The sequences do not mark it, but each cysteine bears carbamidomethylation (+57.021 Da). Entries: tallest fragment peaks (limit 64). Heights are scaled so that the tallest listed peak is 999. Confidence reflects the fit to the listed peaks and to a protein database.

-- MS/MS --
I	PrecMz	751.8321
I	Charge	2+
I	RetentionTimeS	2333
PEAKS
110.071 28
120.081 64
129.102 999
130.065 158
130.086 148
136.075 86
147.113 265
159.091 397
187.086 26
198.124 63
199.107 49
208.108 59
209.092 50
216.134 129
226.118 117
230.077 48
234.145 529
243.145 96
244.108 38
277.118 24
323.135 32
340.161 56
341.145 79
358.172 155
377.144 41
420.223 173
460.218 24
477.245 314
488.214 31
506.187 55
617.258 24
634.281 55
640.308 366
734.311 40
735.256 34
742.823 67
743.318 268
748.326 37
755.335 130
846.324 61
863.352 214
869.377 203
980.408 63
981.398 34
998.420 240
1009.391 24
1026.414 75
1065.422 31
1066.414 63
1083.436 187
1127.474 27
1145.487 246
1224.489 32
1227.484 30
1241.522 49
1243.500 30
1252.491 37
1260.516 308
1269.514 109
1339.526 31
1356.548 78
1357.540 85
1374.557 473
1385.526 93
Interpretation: KNDFENDYGWSK
Assignment confidence: 99%
Other contenders: none
Elemental formula: C67H91N17O23 | Theoretical neutral mass: 1501.6474 Da | Error: +1.5 ppm | Matched intensity: 91% | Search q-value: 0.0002 | Precursor neutral mass: 1501.650 Da
Assignments:
mz,ion
129.102,y(1)-H2O
234.145,y(2)
1374.557,y(11)
159.091,immonium W
640.308,y(5)
477.245,y(4)
1260.516,y(10)
743.318,precursor-NH3++
147.113,y(1)
1145.487,y(9)
998.420,y(8)
863.352,b(7)
869.377,y(7)
1083.436,b(9)
420.223,y(3)
358.172,b(3)
130.086,y(1)-NH3
755.335,y(6)
216.134,y(2)-H2O
226.118,b(2)-NH3
1269.514,b(10)
243.145,b(2)
136.075,immonium Y
1357.540,y(11)-NH3
341.145,b(3)-NH3
1356.548,b(11)
1026.414,b(8)
742.823,precursor-H2O++
120.081,immonium F
1066.414,b(9)-NH3
980.408,y(8)-H2O
846.324,b(7)-NH3
340.161,b(3)-H2O
506.187,int NDFE
634.281,b(5)
1241.522,a(10)
230.077,int ND
377.144,int NDF
244.108,int GW
748.326,b(6)
1252.491,b(10)-NH3
981.398,y(8)-NH3
1065.422,b(9)-H2O
488.214,b(4)-NH3
1339.526,b(11)-NH3
1127.474,y(9)-H2O
617.258,b(5)-NH3
460.218,y(4)-NH3
1009.391,b(8)-NH3
277.118,int FE

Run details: Sample conditions: organism: Brassica napus; material: rapeseed protein isolate; extract: alkaline extraction, acid precipitation, soluble at pH 7.2, ultrafiltration 3 kDa. Proteins were digested with trypsin. The instrument was Orbitrap Exploris 480, and the fragmentation method was HCD.